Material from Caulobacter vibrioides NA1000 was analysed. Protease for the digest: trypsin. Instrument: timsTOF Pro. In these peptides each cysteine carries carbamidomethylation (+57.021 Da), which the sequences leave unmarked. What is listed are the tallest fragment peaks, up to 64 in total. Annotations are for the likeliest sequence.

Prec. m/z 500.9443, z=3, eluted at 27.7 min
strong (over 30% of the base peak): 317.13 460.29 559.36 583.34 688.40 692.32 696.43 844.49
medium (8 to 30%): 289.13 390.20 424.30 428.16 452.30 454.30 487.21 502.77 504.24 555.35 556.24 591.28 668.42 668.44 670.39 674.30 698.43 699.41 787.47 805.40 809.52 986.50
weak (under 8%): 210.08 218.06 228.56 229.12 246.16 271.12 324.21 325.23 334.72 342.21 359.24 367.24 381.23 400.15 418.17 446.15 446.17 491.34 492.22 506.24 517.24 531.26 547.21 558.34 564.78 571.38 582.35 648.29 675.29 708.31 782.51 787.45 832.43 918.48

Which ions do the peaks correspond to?
692.32 y6
583.34 b5
696.43 b6
591.28 y5
452.30 b4
805.40 y7
487.21 y4-NH3
674.30 y6-H2O
809.52 b7
424.30 a4
504.24 y4
390.20 y3
675.29 y6-NH3
918.48 y8
325.23 a3

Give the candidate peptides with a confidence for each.
VRPVMIITSNNEK - 0.99

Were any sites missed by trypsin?
Zero missed sites.

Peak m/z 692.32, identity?
The signal at m/z 692.32 is annotated y6: the last 6 residues (TSNNEK), charge 1+.

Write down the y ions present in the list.
y3, y4, y5, y6, y7 and y8.